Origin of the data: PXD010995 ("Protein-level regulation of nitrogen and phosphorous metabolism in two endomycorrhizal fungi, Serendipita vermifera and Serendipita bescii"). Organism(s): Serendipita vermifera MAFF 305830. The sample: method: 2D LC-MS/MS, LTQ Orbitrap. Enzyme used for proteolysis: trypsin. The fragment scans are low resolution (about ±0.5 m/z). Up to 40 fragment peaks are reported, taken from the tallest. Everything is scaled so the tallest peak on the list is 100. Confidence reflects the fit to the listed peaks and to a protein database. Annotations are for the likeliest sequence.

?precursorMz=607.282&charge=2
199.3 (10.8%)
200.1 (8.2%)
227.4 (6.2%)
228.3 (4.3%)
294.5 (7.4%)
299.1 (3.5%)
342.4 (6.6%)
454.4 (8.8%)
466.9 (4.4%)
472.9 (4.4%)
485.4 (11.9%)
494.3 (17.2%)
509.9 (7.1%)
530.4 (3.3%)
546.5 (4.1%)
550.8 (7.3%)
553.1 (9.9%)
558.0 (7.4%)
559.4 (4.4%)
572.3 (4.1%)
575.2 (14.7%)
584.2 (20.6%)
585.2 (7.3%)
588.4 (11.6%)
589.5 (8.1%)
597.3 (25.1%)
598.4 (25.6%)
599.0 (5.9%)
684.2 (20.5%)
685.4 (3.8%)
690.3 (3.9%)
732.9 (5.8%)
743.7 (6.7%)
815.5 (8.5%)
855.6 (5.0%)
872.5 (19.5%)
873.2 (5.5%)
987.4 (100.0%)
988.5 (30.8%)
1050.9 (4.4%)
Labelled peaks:
- 294.5: y2
- 684.2: y5
- 815.5: y6
- 872.5: y7
- 987.4: y8
- 494.3: y8++
- 550.8: y9++
- 227.4: b2
- 342.4: b3
- 530.4: b5
- 690.3: b6
- 855.6: y7-NH3
- 485.4: y8-H2O++
- 199.3: a2
- 598.4: precursor-H2O++
- 988.5: y8 isotope
Likeliest peptide: LLDGMC[Carbamidomethyl]ETFK
Confidence in the match: 99%
Modifications: carbamidomethylation on C6 | Chemical formula: C52H84N12O17S2 | Backbone bonds with an ion: 7 of 9 | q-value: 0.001 | Protein's organism: Serendipita vermifera